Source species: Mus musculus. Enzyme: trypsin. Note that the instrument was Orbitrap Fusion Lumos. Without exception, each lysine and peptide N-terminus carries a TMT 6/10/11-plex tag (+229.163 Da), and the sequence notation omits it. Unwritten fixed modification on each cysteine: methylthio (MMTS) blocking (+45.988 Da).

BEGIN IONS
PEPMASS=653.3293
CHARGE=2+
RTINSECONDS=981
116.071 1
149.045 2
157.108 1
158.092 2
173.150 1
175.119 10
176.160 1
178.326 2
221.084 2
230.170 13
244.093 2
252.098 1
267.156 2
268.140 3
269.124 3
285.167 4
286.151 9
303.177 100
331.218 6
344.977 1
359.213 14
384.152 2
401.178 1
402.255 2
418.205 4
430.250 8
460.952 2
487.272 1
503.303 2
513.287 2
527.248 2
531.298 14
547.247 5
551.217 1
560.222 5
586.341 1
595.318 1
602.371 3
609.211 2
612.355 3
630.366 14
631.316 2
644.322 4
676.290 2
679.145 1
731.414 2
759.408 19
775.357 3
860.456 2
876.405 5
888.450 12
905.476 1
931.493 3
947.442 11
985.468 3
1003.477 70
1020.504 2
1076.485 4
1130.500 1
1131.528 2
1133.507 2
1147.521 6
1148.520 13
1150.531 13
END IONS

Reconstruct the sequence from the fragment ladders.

From precursor m/z 653.3293 and charge 2+, the neutral mass comes to 1304.644 Da.

Reading the y ions from the C-terminus, with water plus a proton (19.018) as the start:
y1 175.119: +156.101 = R
y2 303.177: +128.058 = Q
y3 418.205: +115.028 = D
y4 547.247: +129.042 = E
y5 676.290: +129.043 = E
y6 775.357: +99.067 = V
y7 876.405: +101.048 = T
y8 947.442: +71.037 = A
Delta (MH+ - last y): 358.21 = maybe E, after taking off the terminal +229.16

b series, read from the N-terminus, beginning at a proton (1.007):
b1 359.213: +358.206 = maybe E, after taking off the terminal +229.16
b2 430.250: +71.037 = A
b3 531.298: +101.048 = T
b4 630.366: +99.068 = V
b5 759.408: +129.042 = E
b6 888.450: +129.042 = E
b7 1003.477: +115.027 = D
b8 1131.528: +128.051 = Q
Beyond the last b ion, up to the whole peptide (MH+, less water): 156.11 = R

What the steps support is {358.206}ATVEEDQR; they leave the rest open.

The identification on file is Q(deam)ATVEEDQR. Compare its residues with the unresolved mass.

(tmt)-Q(deam) accounts for the 358.206 gap (calc. 358.206).
The peptide's calculated mass is 1304.641 Da.

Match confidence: 99%
Fragment annotation: 157.11 = y1-H2O; 158.09 = y1-NH3; 175.12 = y1; 230.17 = cleaved tag; 244.09 = internal DQ; 285.17 = y2-H2O; 286.15 = y2-NH3; 303.18 = y2; 331.22 = a1; 359.21 = b1; 401.18 = y3-NH3; 402.26 = a2; 418.21 = y3; 430.25 = b2; 503.30 = a3; 513.29 = b3-H2O; 531.30 = b3; 547.25 = y4; 602.37 = a4; 612.36 = b4-H2O; 630.37 = b4; 644.32 = parent-H2O 2+; 676.29 = y5; 731.41 = a5; 759.41 = b5; 775.36 = y6; 860.46 = a6; 876.41 = y7; 888.45 = b6; 947.44 = y8; 985.47 = b7-H2O; 1003.48 = b7; 1131.53 = b8